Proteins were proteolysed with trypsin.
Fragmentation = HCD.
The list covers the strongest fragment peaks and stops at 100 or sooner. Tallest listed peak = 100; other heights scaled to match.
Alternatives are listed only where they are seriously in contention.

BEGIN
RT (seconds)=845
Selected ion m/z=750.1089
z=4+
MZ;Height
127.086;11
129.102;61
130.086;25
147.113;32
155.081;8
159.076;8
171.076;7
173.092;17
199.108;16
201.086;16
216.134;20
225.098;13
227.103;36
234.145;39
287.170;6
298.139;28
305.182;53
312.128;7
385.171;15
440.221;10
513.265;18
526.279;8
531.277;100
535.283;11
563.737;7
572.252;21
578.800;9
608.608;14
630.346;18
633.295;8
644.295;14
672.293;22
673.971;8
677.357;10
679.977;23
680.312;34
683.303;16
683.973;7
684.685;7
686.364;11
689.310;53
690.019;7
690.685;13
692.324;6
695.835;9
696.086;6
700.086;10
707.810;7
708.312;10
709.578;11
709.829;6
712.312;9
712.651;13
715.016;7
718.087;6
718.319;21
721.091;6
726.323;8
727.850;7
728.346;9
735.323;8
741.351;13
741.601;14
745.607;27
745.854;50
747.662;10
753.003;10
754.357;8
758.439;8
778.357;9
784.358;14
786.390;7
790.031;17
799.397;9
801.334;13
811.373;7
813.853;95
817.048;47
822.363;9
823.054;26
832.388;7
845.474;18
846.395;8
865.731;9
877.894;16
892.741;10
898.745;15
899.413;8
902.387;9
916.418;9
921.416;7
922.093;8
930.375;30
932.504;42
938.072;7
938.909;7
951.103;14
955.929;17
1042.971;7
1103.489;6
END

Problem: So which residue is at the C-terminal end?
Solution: K, that is, lysine.

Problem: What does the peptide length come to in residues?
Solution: 28 residues long.

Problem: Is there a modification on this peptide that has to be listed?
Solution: No, none to report.

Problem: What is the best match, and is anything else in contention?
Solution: AEGEREEEGRAEAPDKSSHSSKVPEASK, very strong, 99%

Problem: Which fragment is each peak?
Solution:
129.102,y1-H2O
130.086,y1-NH3
147.113,y1
159.076,int(AS)
173.092,a2
199.108,int(PE-CO)
201.086,b2
216.134,y2-H2O
225.098,int(SH)
227.103,int(PE)
234.145,y2
287.170,y3-H2O
298.139,int(EAP)
305.182,y3
312.128,int(SSH)
385.171,int(PEAS)
440.221,int(KSSH)
513.265,y5-H2O
526.279,y10-H2O^2
531.277,y5
535.283,y10^2
563.737,b10-NH3^2
572.252,b10^2
578.800,y11^2
630.346,y6
644.295,a6
672.293,b6
677.357,y13-H2O^2
686.364,y13^2
689.310,b19^3
690.019,y20^3
700.086,y26^4
707.810,b13^2
708.312,b13^2 isotope
718.319,b20^3
745.607,prec-H2O^4
745.854,prec-NH3^4
758.439,y7
790.031,b22^3
801.334,b7
813.853,b15^2
823.054,b23^3
845.474,y8
877.894,b16^2
902.387,a8
921.416,b17^2
922.093,b26^3
930.375,b8
932.504,y9
951.103,b27^3
955.929,b18-H2O^2